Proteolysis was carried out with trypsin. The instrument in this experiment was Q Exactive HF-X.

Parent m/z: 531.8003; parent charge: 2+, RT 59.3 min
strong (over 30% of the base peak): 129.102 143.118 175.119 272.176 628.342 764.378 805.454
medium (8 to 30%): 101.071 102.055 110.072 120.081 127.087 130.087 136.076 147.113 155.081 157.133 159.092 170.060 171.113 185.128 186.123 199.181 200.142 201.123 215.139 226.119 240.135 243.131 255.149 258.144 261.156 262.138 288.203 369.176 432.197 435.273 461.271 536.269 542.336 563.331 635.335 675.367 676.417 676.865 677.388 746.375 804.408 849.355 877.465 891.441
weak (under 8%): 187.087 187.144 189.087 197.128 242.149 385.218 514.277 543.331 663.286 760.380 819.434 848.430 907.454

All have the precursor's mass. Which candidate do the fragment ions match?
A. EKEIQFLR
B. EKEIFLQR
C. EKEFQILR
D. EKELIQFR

Selected: A, EKEIQFLR. Match counts for b and y ions: 8 for A, 5 for B, 5 for C and 5 for D.

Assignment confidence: 98%
Peak assignments:
mz,ion
175.119,y1
288.203,y2
435.273,y3
563.331,y4
676.417,y5
805.454,y6
258.144,b2
628.342,b5
240.135,b2-H2O
369.176,b3-H2O
102.055,a1
101.071,imm. Q
120.081,imm. F